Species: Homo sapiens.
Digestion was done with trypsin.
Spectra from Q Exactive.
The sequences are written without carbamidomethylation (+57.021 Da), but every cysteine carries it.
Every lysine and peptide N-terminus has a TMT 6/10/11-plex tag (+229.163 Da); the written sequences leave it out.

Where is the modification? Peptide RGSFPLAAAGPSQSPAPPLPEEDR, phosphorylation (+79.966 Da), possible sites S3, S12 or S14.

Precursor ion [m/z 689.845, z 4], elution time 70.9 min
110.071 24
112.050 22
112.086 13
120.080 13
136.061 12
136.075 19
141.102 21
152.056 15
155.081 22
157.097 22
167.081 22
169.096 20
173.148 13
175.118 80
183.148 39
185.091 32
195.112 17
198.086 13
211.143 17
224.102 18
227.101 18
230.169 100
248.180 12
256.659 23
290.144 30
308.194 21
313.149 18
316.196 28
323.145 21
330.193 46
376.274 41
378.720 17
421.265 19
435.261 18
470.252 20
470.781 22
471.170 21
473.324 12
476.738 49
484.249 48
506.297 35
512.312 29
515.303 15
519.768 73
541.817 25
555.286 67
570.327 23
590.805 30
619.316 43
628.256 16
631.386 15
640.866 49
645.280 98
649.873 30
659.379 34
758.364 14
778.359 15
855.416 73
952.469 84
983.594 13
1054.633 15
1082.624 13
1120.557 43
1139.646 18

The assignment to S3 agrees with b6++ at 484.249, b7++ at 519.768 and b8++ at 555.286, while the assignment to S12 does not. The assignment to S3 agrees with b6++ at 484.249, b7++ at 519.768 and b8++ at 555.286, while the assignment to S14 does not. The site is S3, that is, RGS[+79.9663]FPLAAAGPSQSPAPPLPEEDR.

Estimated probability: 99%
Peak labels:
175.118 y1+
290.144 y2+
645.280 y5+
323.145 y5++
758.364 y6+
855.416 y7+
952.469 y8+
476.738 y8++
1120.557 y10+
484.249 b6++
519.768 b7++
555.286 b8++
590.805 b9++
619.316 b10++
628.256 y5-NH3+
512.312 b3-H3PO4+
256.659 b3-H3PO4++
659.379 b4-H3PO4+
330.193 b4-H3PO4++
378.720 b5-H3PO4++
435.261 b6-H3PO4++
470.781 b7-H3PO4++
506.297 b8-H3PO4++
1082.624 b9-H3PO4+
541.817 b9-H3PO4++
1139.646 b10-H3PO4+
570.327 b10-H3PO4++
141.102 internal PA-CO
155.081 internal GP
157.097 internal PS-CO
167.081 internal PS-H2O
169.096 internal PA
183.148 internal PL-CO
185.091 internal PS
195.112 internal PP
211.143 internal PL
227.101 internal PE
308.194 internal PPL
313.149 internal PSQ
471.170 internal PEED
112.086 R-NH3 immonium
120.080 F immonium
230.169 cleaved tag